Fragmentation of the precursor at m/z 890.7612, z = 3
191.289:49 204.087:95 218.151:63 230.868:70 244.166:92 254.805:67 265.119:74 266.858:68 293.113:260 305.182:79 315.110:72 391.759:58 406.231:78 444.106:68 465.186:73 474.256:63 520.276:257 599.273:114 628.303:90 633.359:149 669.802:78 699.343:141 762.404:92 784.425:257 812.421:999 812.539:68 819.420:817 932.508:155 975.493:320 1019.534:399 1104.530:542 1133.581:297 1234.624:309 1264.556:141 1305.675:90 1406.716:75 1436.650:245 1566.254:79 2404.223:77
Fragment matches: 218.151 (y2+ +AK) | 305.182 (y3+ +S) | 406.231 (y4+ +T) | 520.276 (y5+ +N) | 633.359 (y6+ +I) | 762.404 (y7+ +E) | 819.420 (y8+ +G) | 932.508 (y9+ +L) | 1019.534 (y10+ +S) | 1133.581 (y11+ +N) | 1234.624 (y12+ +T) | 1305.675 (y13+ +A) | 1406.716 (y14+ +T) | 628.303 (b5+) | 699.343 (b6+ +A) | 812.421 (b7+ +I) | 975.493 (b8+ +Y) | 1104.530 (b9+ +E) | 1264.556 (b10+ +C[+57.0215]) | 1436.650 (b12+ +TA) | 265.119 (internal YE-CO) | 293.113 (internal YE)
Proposed peptide: VQRDEAIYEC[+57.0215]TATNSLGEINTSAK, probability 0.99
Elemental formula: C110H180N32O43S
Theoretical neutral mass: 2669.2603 Da
Intensity explained: 80%
Cleavages seen: 18 of 23
From protein: Receptor-type tyrosine-protein phosphatase F (PTPRF, P10586)
Protein positions: 98-121
Order not shown by the fragments: V1-E5, A23-K24

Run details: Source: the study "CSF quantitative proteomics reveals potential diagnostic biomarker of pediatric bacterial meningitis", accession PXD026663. The sample analysed here came from Homo sapiens. Conditions of this sample: material: cerebrospinal fluid. Protein cleavage by trypsin. Spectra from Q Exactive. Note that fragments of known charge are reported as if singly charged.